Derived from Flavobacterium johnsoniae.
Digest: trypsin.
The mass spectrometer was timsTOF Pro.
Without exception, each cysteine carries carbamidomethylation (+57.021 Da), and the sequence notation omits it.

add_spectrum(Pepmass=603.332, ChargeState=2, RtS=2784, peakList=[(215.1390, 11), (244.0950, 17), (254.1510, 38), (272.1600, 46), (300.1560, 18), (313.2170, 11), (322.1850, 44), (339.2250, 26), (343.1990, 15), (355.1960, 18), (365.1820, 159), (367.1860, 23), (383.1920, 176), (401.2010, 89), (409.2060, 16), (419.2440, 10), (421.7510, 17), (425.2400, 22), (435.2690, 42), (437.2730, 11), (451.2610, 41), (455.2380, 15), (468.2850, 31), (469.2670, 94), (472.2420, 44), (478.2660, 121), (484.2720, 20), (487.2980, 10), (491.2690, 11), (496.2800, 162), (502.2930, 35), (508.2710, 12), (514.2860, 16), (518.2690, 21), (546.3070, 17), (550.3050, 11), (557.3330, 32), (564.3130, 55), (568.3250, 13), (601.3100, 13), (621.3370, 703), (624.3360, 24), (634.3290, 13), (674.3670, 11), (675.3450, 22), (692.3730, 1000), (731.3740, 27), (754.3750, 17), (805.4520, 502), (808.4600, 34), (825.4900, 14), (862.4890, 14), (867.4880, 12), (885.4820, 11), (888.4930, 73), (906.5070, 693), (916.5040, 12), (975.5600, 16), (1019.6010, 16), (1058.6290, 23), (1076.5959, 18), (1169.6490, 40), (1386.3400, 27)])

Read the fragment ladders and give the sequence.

For precursor m/z 603.332 and charge 2+: neutral mass 1204.649 Da.

y ladder from the C-terminus, baseline water + proton = 19.018:
y2 322.1850: +303.1672 = a gap that may be F + R (this step gives no order)
y3 435.2690: +113.0840 = L/I
y4 564.3130: +129.0440 = E
y5 621.3370: +57.0240 = G
y6 692.3730: +71.0360 = A
y7 805.4520: +113.0790 = L/I
y8 906.5070: +101.0550 = T
y9 1019.6010: +113.0940 = L/I
Between the last y ion and the whole peptide (MH+): 186.06 = a gap that may be A + D, or E + G (this step gives no order)

b ions read from the N-terminal end; the starting point is a proton (1.007):
b(n) 300.1560: +299.1487 = a gap that may be L/I + W (this step gives no order)
b(n) 401.2010: +101.0450 = T
b(n) 514.2860: +113.0850 = L/I

From these steps alone: <gap 186.06>LTLAGEL<gap 303.1672>. Mass does not tell L from I, so L stands for either.

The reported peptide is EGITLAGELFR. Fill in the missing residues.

EG accounts for the 186.06 gap (calc. 186.064).
FR accounts for the 303.1672 gap (calc. 303.170).
The peptide's calculated mass is 1204.645 Da.

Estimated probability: 99%
Peak assignments: 215.1390 -> int IT, 272.1600 -> a3, 300.1560 -> b3, 322.1850 -> y2, 343.1990 -> int TLAG, 383.1920 -> b4-H2O, 401.2010 -> b4, 435.2690 -> y3, 496.2800 -> b5-H2O, 514.2860 -> b5, 546.3070 -> y4-H2O, 564.3130 -> y4, 621.3370 -> y5, 624.3360 -> b7-H2O, 674.3670 -> y6-H2O, 675.3450 -> y6-NH3, 692.3730 -> y6, 805.4520 -> y7, 888.4930 -> y8-H2O, 906.5070 -> y8, 1019.6010 -> y9, 1076.5959 -> y10